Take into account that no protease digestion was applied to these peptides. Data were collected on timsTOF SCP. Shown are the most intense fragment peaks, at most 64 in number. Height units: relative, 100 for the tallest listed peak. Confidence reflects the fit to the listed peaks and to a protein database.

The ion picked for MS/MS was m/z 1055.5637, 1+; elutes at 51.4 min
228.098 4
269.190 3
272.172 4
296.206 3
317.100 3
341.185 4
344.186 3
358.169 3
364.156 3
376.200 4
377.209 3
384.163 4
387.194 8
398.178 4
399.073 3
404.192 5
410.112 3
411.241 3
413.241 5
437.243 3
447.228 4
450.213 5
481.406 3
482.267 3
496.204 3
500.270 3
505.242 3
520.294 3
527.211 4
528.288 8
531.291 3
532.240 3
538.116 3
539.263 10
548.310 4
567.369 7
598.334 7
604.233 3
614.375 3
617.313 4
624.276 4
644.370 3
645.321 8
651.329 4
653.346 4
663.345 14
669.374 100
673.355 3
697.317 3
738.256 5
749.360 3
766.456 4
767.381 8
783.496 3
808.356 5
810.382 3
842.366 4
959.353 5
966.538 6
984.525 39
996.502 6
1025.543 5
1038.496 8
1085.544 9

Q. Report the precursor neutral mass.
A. The expression (m/z − 1.00728) × 1 evaluates to 1054.556 Da.

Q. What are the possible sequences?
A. {"SLADLYFRA": 0.99}

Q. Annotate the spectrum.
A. 669.374 (y5), 272.172 (b3), 387.194 (b4), 500.270 (b5), 663.345 (b6), 810.382 (b7), 966.538 (b8), 539.263 (y4-NH3), 767.381 (y6-NH3), 482.267 (b5-H2O), 645.321 (b6-H2O), 1038.496 (parent-NH3), 413.241 (int. LADL)

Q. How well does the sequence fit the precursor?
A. The calculated value is m/z 1055.5520, and the resulting error is +11.1 ppm.

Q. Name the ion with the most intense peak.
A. m/z 669.374 represents y5, namely the last 5 residues (LYFRA), charge 1+.

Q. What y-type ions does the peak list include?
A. y5.